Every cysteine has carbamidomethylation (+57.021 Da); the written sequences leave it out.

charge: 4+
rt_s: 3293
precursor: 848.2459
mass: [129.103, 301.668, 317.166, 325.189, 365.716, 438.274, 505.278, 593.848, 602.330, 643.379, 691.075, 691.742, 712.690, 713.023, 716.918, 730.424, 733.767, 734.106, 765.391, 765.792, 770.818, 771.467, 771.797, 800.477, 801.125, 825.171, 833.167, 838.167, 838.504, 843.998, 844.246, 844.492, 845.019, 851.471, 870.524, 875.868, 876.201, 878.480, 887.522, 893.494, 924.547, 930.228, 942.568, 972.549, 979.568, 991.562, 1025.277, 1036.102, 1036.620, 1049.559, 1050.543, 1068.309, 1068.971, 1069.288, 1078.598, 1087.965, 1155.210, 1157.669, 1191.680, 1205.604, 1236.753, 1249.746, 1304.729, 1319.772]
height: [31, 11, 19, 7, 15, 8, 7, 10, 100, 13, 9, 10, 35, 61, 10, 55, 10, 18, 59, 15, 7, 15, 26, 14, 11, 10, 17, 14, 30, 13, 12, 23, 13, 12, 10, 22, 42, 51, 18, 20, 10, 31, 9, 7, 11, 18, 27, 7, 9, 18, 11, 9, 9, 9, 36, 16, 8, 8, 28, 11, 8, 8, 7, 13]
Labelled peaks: {"y5": 505.278, "y6 +P": 602.330, "y6 2+": 301.668, "y7 +Y": 765.391, "y8 +L": 878.480, "y9 +I": 991.562, "y10 +S": 1078.598, "y11 +L": 1191.680, "y12 +K": 1319.772, "y15 2+ +KKL": 845.019, "y28 3+": 1025.277, "y29 3+ +M": 1068.971, "y30 3+ +G": 1087.965, "b3 +KGM": 317.166, "b11 2+": 593.848, "b12 2+ +V": 643.379, "b13 2+ +F": 716.918, "b16 2+ +GPD": 851.471, "b18 2+ +KK": 979.568, "b19 2+ +L": 1036.102, "b19 3+": 691.075, "b20 3+ +K": 733.767, "b21 3+ +L": 771.467, "b22 3+ +S": 800.477, "b23 3+ +I": 838.167, "b24 3+ +L": 875.868, "b25 3+ +Y": 930.228, "y17-NH3 2+": 942.568, "prec-NH3 4+": 843.998, "b20 3+ 13C": 734.106, "b21 3+ 13C": 771.797, "b23 3+ 13C": 838.504, "prec-NH3 4+ 13C": 844.246, "prec-NH3 4+ 13C2": 844.492, "b24 3+ 13C": 876.201}
Likeliest peptide: KGMPVTARVVFVFGPDKKLKLSILYPATTGR
Conf.: near certain, 99%
Modifications: none
Monoisotopic mass: 3388.9421 Da
Matched intensity: 63%
Bond coverage: 16 of 30
From protein: Peroxiredoxin-6 (PRDX6, P30041)
Measured neutral mass: 3388.954 Da

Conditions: Organism(s): Homo sapiens. The fragments were produced by HCD.